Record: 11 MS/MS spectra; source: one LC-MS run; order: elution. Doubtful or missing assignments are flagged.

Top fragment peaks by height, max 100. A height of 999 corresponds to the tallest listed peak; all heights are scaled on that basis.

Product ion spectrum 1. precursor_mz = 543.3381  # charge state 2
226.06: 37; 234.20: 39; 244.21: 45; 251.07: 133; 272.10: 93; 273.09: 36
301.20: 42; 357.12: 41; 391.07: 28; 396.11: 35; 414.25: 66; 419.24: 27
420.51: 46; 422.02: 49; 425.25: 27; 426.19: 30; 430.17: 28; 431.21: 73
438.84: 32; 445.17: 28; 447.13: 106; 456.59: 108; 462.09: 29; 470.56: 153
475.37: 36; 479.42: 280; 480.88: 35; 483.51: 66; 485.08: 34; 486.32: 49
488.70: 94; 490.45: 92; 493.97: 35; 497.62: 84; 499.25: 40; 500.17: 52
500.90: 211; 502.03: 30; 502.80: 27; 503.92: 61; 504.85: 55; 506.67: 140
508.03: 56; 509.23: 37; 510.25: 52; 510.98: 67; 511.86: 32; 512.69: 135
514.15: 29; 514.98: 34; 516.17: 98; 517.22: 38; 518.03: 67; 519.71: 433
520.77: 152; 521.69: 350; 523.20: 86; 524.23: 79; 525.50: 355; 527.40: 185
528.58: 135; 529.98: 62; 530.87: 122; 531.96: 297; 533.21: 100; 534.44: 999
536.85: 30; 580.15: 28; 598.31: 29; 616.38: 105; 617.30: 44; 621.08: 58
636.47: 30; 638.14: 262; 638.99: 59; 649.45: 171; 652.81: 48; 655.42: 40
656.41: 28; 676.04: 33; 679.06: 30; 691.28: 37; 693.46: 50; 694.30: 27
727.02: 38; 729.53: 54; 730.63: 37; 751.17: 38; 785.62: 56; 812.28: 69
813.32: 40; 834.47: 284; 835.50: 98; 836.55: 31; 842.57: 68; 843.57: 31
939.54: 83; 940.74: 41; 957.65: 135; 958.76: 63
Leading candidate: KDLLK[Carbamidomethyl]ANVK (70%)
Annotated peaks: 616.38 is y5, 729.53 is y6, 842.57 is y7, 957.65 is y8, 479.42 is y8++, 244.21 is b2, 655.42 is b5, 939.54 is b8, 534.44 is p-H2O++, 617.30 is y5 M+1, 843.57 is y7 M+1, 940.74 is b8 M+1, 958.76 is y8 M+1

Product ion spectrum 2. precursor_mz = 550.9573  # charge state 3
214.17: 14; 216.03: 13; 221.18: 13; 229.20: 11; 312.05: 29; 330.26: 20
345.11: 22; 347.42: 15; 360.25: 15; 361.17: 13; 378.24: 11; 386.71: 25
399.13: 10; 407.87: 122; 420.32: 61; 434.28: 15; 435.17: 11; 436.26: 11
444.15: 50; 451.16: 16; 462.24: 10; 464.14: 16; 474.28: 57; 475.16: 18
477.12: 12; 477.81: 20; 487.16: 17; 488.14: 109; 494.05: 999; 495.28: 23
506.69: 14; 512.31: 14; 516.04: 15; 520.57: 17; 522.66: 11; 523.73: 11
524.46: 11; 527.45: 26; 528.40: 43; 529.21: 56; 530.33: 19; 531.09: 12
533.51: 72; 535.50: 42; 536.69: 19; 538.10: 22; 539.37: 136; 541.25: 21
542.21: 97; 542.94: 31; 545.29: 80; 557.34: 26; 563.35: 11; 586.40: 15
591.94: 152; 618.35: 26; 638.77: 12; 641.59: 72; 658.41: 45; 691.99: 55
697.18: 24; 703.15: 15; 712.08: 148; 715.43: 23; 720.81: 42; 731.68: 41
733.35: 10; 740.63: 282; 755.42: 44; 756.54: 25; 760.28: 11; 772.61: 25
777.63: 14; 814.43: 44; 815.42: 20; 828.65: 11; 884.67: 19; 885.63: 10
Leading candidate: GNPTVEVDLH[Carbamidomethyl]TAKGR (40%); alternatively GNPTVEVDLHTAK[Carbamidomethyl]GR (25%)
Annotated peaks under the best match: 420.32 is y7++, 527.45 is y9++, 591.94 is y10++, 641.59 is y11++, 691.99 is y12++, 740.63 is y13++, 494.05 is y13+++, 488.14 is y13-H2O+++, 545.29 is p-H2O+++

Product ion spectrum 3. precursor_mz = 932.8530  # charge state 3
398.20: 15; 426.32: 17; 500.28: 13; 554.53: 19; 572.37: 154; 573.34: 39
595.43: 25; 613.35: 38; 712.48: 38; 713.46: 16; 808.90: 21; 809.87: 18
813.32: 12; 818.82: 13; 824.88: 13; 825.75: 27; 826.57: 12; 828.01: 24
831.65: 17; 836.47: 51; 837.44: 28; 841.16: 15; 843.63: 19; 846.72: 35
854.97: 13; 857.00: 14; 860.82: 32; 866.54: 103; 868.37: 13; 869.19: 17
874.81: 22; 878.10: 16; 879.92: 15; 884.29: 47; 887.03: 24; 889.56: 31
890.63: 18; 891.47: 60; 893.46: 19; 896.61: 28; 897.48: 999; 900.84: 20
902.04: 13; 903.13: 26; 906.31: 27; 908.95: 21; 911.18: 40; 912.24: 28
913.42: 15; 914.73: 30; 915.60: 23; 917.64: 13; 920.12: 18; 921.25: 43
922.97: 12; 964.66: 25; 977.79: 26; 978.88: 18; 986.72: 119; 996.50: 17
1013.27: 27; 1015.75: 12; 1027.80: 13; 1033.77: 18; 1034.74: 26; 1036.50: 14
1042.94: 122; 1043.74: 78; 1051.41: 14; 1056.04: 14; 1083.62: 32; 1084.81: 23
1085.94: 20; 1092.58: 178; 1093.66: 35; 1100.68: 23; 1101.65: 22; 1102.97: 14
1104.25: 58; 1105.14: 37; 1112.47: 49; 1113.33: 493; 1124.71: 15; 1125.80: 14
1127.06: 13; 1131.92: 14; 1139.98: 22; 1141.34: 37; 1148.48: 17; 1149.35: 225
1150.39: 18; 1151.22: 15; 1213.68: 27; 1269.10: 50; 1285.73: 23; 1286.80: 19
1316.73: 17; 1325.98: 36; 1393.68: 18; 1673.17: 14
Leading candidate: AENGKLVINGKPITIFQ[Deamidated]ERDPTNIK (40%); alternatively AENGKLVIN[Deamidated]GKPITIFQERDPTNIK (25%); alternatively AENGKLVINGKPITIFQERDPTN[Deamidated]IK (10%); alternatively AENGKLVINGKPITIFQER[Deamidated]DPTNIK (10%)
Annotated peaks under the best match: 572.37 is y5, 986.72 is y17++, 1042.94 is y18++, 1092.58 is y19++, 1149.35 is y20++, 866.54 is y23+++, 613.35 is b6, 712.48 is b7, 1113.33 is b20++, 1269.10 is b23++, 1325.98 is b24++, 573.34 is y5 M+1, 713.46 is b7 M+1

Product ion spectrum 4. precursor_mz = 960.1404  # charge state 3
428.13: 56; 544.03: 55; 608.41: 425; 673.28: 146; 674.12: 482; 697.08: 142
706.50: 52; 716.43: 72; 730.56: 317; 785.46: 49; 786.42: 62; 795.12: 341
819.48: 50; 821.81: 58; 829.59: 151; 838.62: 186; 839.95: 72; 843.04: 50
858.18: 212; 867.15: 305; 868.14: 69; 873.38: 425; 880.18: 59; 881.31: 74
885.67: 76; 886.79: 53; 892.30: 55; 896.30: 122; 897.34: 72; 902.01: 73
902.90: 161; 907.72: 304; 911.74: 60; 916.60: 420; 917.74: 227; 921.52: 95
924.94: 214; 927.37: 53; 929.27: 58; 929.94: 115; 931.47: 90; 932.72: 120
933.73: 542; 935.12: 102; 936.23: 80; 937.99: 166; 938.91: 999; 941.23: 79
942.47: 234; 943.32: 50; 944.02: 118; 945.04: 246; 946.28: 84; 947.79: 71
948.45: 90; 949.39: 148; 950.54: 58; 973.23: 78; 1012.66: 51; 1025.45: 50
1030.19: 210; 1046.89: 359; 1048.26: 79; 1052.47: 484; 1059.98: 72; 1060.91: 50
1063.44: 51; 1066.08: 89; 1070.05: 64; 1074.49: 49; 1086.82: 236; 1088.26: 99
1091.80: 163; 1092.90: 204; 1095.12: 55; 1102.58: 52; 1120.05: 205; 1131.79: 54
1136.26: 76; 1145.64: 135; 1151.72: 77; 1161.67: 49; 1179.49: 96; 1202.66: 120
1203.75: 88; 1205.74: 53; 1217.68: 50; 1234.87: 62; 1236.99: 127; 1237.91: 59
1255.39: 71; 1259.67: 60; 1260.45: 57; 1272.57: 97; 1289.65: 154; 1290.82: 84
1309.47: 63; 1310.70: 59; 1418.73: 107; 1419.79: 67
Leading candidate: TREGNDLYHEMIESGVINLK[Carboxymethyl]DATSK (40%)
Annotated peaks: 1046.89 is y18++, 673.28 is b6, 786.42 is b7, 949.39 is b8, 608.41 is b10++, 674.12 is b11++, 730.56 is b12++, 795.12 is b13++, 838.62 is b14++, 867.15 is b15++, 916.60 is b16++, 1030.19 is b18++, 1086.82 is b19++, 1179.49 is b20++, 1236.99 is b21++, 1272.57 is b22++, 931.47 is b8-H2O, 829.59 is b14-H2O++, 950.54 is b8 M+1

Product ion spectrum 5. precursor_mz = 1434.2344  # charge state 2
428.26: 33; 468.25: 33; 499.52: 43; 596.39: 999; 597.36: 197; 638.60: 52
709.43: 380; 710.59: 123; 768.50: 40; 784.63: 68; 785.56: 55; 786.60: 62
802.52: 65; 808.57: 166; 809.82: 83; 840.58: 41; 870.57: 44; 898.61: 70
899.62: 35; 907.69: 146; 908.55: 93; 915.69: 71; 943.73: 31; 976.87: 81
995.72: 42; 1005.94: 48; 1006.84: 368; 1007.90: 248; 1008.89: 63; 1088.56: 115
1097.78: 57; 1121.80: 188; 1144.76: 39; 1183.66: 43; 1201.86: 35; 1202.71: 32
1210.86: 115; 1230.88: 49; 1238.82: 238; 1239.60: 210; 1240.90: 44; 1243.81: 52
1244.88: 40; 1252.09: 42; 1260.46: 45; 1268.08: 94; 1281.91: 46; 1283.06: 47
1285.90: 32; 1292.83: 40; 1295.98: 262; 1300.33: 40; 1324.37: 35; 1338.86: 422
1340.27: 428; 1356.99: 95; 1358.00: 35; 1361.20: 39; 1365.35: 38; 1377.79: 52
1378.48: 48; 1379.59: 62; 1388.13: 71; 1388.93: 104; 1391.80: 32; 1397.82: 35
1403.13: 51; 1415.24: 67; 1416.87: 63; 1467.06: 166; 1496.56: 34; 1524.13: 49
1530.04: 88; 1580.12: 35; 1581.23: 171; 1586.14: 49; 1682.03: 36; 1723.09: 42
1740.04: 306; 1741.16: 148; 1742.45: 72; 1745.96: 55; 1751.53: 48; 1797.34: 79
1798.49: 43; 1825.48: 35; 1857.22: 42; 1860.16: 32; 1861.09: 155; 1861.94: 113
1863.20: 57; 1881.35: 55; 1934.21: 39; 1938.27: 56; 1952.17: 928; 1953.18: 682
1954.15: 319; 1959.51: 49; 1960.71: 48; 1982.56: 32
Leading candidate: no reliable match

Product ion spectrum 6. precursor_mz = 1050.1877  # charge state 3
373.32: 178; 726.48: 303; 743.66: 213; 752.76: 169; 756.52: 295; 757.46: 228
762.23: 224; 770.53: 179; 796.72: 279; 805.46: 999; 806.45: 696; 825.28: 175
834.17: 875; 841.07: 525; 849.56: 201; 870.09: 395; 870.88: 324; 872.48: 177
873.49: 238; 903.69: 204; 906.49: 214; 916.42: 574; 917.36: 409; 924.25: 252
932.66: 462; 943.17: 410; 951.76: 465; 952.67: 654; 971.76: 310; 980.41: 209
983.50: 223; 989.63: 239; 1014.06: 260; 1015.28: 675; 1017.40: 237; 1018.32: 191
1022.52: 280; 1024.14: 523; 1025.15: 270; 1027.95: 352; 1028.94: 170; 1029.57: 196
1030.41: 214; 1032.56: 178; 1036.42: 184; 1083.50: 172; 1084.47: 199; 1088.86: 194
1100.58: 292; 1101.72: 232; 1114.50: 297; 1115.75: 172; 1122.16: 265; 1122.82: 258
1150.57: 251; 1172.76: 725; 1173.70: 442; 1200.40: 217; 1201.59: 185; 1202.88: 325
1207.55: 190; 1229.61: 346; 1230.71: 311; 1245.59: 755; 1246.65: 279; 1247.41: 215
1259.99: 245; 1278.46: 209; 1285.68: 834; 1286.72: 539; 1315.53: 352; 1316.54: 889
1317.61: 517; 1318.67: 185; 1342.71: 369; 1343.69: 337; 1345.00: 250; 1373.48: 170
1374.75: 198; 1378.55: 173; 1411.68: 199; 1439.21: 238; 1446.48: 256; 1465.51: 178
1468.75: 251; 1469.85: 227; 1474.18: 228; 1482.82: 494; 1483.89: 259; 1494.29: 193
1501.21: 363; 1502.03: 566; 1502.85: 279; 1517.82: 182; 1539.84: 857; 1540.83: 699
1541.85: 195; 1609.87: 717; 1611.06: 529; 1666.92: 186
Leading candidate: YGKDATNVGDEGGFAPNILENNEALE[Carbamidomethyl]LLK (40%); alternatively YGKDATNVGDEGGFAPNILENNE[Carbamidomethyl]ALELLK (10%); alternatively YGKDATNVGD[Carbamidomethyl]EGGFAPNILENNEALELLK (5%)
Annotated peaks under the best match: 373.32 is y3, 743.66 is y6, 872.48 is y7, 1100.58 is y9, 1229.61 is y10, 1342.71 is y11, 1666.92 is y14, 834.17 is y14++, 943.17 is y16++, 971.76 is y17++, 1122.16 is y20++, 1200.40 is y22++, 849.56 is b8, 906.49 is b9, 1207.55 is b12, 1411.68 is b14, 1482.82 is b15, 1502.03 is b28++, 1083.50 is y9-NH3, 1150.57 is b11 or y21++, 1101.72 is y9 M+1, 1230.71 is y10 M+1, 1343.69 is y11 M+1, 1483.89 is b15 M+1

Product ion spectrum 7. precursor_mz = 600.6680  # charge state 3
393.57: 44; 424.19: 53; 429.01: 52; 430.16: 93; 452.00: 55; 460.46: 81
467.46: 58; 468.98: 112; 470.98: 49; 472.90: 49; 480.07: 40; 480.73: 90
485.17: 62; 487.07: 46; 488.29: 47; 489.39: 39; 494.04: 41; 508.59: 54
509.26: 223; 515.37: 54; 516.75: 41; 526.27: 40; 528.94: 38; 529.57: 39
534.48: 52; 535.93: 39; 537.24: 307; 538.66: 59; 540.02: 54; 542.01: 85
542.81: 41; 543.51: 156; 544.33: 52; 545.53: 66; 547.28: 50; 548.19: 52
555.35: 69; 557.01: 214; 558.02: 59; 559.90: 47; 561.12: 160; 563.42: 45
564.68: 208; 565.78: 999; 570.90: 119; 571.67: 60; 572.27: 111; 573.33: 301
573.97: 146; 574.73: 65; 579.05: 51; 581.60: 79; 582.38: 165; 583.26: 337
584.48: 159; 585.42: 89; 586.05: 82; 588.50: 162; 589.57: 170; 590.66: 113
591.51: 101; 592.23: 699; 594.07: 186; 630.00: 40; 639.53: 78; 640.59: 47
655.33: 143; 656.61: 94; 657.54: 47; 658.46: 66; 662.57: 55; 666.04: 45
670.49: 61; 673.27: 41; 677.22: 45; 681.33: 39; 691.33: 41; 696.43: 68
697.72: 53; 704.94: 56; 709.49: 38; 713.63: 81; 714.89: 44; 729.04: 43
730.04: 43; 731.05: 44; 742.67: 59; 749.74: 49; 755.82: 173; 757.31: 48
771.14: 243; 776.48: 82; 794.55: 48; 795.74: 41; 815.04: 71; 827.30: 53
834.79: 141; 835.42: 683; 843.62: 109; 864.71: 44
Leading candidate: [Carbamidomethyl]-GLKEGIPALDNFLDKL (45%); alternatively GLK[Carbamidomethyl]EGIPALDNFLDKL (15%)
Annotated peaks under the best match: 488.29 is y4, 573.33 is y10++, 843.62 is y15++, 655.33 is b6, 468.98 is b9++, 583.26 is b11++, 713.63 is b13++, 771.14 is b14++, 835.42 is b15++

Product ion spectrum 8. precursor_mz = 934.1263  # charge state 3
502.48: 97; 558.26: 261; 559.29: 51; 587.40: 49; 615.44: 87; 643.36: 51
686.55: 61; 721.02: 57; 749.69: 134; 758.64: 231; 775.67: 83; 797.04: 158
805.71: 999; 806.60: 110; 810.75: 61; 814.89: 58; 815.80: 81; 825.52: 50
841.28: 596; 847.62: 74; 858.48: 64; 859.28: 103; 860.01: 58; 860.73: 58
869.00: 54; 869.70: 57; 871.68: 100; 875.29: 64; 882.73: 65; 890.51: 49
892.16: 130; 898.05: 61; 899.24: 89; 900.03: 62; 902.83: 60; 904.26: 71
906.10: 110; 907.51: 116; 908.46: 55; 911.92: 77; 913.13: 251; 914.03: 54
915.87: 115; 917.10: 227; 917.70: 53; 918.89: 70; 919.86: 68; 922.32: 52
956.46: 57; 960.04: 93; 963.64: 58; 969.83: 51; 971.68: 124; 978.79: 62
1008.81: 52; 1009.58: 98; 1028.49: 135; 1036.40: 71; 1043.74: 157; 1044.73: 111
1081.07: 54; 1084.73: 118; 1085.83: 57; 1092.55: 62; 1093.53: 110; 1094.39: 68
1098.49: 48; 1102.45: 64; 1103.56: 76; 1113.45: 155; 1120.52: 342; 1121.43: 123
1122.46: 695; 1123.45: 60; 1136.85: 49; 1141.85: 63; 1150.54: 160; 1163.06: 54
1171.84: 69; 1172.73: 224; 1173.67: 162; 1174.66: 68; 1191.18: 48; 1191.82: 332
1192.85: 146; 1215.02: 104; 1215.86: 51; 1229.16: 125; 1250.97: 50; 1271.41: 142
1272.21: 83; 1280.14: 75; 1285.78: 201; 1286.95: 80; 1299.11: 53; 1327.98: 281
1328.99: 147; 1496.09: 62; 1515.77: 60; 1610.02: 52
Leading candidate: DATNVGD[Carbamidomethyl]EGGFAPNILENNEALELLK (20%); alternatively D[Carbamidomethyl]ATNVGDEGGFAPNILENNEALELLK (20%); alternatively DATNVGDE[Carbamidomethyl]GGFAPNILENNEALELLK (10%); alternatively [Carbamidomethyl]-DATNVGDEGGFAPNILENNEALELLK (10%)
Annotated peaks under the best match: 502.48 is y4, 615.44 is y5, 686.55 is y6, 815.80 is y7, 1043.74 is y9, 1172.73 is y10, 1285.78 is y11, 1610.02 is y14, 805.71 is y14++, 841.28 is y15++, 971.68 is y18++, 1122.46 is y20++, 558.26 is b6, 859.28 is b8, 1120.52 is b11, 1515.77 is b15, 758.64 is b15++, 1093.53 is b21++, 1215.02 is b23++, 1271.41 is b24++, 1327.98 is b25++, 956.46 is b10-NH3, 1103.56 is b11-NH3, 749.69 is b15-H2O++, 1084.73 is b21-H2O++, 1191.82 is b12 or y22-NH3++, 559.29 is b6 M+1, 1044.73 is y9 M+1, 1121.43 is b11 M+1, 1173.67 is y10 M+1, 1286.95 is y11 M+1

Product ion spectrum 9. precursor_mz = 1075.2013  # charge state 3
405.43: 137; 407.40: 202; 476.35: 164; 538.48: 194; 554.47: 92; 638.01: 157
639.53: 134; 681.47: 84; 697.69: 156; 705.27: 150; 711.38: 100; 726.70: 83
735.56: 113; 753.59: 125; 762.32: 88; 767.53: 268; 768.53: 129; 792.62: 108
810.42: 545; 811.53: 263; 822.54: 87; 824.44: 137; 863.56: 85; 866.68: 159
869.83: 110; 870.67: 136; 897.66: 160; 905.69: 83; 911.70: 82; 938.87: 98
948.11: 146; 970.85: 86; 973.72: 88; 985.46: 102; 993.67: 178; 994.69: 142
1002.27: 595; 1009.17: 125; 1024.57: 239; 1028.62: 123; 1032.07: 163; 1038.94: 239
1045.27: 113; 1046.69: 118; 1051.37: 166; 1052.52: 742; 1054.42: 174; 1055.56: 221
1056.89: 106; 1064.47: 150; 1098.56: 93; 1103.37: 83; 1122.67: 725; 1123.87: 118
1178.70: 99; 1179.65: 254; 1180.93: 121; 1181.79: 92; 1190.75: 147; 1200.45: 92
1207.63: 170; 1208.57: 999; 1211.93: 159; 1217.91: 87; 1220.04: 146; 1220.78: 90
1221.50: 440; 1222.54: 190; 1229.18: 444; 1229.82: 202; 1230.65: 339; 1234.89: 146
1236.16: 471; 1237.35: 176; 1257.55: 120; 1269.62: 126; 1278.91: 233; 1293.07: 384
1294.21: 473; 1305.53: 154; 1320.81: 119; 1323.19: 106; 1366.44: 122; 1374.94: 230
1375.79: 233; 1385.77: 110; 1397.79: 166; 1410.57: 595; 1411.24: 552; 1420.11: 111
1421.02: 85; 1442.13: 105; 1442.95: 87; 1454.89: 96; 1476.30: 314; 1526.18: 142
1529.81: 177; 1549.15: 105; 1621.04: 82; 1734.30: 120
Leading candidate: THTQDAVPLTLGQE[Carbamidomethyl]FSGYVQQVQYAMVR (25%); alternatively [Carbamidomethyl]-THTQDAVPLTLGQEFSGYVQQVQYAMVR (20%); alternatively TH[Carbamidomethyl]TQDAVPLTLGQEFSGYVQQVQYAMVR (15%); alternatively THTQD[Carbamidomethyl]AVPLTLGQEFSGYVQQVQYAMVR (5%)
Annotated peaks under the best match: 405.43 is y3, 476.35 is y4, 639.53 is y5, 767.53 is y6, 866.68 is y7, 1122.67 is y9, 1221.50 is y10, 1236.16 is y21++, 753.59 is b7, 1064.47 is b10, 1234.89 is b12, 1002.27 is b18++, 1179.65 is b21++, 1229.18 is b22++, 1293.07 is b23++, 1374.94 is b24++, 1410.57 is b25++, 1046.69 is b10-H2O, 911.70 is b17-H2O++, 768.53 is y6 M+1, 1123.87 is y9 M+1, 1222.54 is y10 M+1

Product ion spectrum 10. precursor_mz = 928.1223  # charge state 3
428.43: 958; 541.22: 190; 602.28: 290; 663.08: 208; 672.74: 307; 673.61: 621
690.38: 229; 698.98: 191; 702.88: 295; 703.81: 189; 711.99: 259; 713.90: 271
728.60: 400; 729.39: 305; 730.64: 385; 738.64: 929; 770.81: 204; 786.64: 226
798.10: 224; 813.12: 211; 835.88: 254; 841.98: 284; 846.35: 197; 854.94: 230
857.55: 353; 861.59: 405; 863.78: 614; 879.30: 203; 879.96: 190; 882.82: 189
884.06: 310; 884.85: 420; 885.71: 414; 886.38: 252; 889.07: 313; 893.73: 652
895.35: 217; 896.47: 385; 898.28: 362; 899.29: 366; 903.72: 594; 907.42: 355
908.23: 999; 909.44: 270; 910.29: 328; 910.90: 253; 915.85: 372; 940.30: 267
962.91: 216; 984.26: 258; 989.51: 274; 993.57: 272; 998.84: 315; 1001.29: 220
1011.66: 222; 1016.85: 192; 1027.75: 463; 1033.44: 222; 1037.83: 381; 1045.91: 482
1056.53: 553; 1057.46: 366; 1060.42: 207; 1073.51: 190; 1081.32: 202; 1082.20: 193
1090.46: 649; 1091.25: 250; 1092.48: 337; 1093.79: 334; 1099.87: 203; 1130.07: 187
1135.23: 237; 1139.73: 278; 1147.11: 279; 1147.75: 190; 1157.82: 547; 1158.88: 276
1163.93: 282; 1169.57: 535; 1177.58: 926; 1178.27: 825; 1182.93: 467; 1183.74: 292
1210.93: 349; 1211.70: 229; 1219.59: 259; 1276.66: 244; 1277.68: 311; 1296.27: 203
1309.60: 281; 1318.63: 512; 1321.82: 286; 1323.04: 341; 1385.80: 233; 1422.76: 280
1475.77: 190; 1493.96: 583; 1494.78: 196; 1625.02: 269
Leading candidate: IVEFLQSFDEITAMTGDGVNDAPALK with an M+1 precursor (65%); alternatively IVEFLQSFDEITAMTGDGVN[Deamidated]DAPALK (10%); alternatively IVEFLQ[Deamidated]SFDEITAMTGDGVNDAPALK (10%)
Annotated peaks under the best match: 428.43 is y4, 728.60 is y7, 884.85 is y9, 1157.82 is y12, 1147.11 is y22++, 730.64 is b6, 1321.82 is b11, 1422.76 is b12, 1493.96 is b13, 1625.02 is b14, 813.12 is b14++, 863.78 is b15++, 1027.75 is b19++, 1177.58 is b22++, 1318.63 is b25++, 1139.73 is y12-H2O, 738.64 is b13-H2O++, 1158.88 is y12 M+1, 1494.78 is b13 M+1

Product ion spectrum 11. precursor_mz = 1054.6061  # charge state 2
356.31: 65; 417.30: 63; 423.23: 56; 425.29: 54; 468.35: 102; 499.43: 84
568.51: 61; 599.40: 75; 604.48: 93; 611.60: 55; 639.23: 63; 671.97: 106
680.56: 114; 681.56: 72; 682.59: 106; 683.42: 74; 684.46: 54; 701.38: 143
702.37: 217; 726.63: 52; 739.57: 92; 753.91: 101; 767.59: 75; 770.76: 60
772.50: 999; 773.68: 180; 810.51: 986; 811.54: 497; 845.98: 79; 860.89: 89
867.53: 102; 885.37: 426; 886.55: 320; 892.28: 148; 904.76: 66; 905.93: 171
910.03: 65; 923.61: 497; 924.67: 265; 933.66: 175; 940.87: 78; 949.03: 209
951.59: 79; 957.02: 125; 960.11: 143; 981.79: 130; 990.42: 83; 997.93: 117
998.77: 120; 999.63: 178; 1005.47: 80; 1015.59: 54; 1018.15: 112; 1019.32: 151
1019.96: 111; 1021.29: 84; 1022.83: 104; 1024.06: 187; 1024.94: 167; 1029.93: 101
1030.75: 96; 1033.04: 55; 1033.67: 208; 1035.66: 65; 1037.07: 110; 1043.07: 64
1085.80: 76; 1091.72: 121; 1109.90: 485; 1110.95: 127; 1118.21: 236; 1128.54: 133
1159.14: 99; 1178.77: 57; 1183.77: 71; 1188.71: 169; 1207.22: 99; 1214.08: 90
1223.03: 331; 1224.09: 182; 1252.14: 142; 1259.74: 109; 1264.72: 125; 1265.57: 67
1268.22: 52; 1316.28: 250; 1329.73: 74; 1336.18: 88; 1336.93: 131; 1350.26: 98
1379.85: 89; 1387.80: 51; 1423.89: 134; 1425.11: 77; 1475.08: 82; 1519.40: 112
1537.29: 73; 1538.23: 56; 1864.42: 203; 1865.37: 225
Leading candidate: [Carbamyl]-AELSEEALLSVLPTIRVPK (80%)
Annotated peaks: 499.43 is y4, 810.51 is y7, 923.61 is y8, 1022.83 is y9, 1109.90 is y10, 1223.03 is y11, 1336.18 is y12, 997.93 is y18++, 702.37 is b6, 999.63 is b9, 981.79 is b9-H2O or b18++, 811.54 is y7 M+1, 924.67 is y8 M+1, 1110.95 is y10 M+1, 1224.09 is y11 M+1

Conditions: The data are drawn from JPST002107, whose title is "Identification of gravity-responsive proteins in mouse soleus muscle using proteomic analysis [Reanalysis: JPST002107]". The sample is from Mus musculus. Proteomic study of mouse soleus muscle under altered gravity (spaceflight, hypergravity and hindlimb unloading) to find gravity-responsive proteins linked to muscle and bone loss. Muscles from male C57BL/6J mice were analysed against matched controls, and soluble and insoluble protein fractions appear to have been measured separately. Protease for the digest: trypsin. The instrument was LTQ Orbitrap Elite, and the fragmentation method was CID. Fragment tolerance: 0.5 m/z.